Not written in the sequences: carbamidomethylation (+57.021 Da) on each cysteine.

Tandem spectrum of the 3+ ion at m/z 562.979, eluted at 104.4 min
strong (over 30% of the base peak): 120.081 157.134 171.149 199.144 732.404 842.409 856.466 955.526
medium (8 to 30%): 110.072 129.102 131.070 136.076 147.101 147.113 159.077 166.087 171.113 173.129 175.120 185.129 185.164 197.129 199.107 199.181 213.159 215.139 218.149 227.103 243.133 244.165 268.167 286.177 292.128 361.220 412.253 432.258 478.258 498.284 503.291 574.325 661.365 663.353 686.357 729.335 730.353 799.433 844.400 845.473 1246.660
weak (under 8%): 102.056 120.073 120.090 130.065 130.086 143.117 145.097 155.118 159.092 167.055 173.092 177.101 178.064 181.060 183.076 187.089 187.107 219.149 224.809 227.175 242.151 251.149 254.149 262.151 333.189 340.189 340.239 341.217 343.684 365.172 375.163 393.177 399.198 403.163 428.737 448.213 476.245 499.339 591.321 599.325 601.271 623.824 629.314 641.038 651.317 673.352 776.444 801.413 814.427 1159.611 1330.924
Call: VVLESGFVGISTHVSR
How sure: near certain
Molecular formula: C75H123N21O23 | Monoisotopic mass: 1685.9101 Da | Bonds covered: 12 of 15 | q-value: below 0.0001 | Source protein: Flagellar associated protein (CHLRE_02g077600v5, A0A2K3E0D7) | Observed mass: 1685.915 Da
Peak assignments: {"imm. F": 120.081, "a2": 171.149, "y8": 856.466, "b2": 199.144, "b7": 732.404, "y9": 955.526, "y6": 686.357, "y1": 175.120, "imm. H": 110.072, "SGF internal": 292.128, "y7": 799.433, "y3": 361.220, "y4": 498.284, "y12": 1246.660, "y11": 1159.611, "y8^2": 428.737, "y2": 262.151, "y12^2": 623.824, "imm. E": 102.056, "y5": 599.325, "y6^2": 343.684}
Probable co-eluting peptide: RPTMDQILASAAVASR (3+, m/z 562.97): y3 333.189, y4 432.258, y5 503.291, y7 661.365, b6 729.335

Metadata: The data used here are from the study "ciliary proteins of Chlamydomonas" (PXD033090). Sample species: Chlamydomonas reinhardtii. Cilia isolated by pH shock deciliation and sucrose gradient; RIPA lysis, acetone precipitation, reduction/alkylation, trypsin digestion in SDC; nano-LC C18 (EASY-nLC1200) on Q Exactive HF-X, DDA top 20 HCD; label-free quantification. Conditions of this sample: strain: 21gr (CC-1690, mt+); genotype: wild type; material: cilia. The protease here was trypsin. Precursor fragmentation: HCD.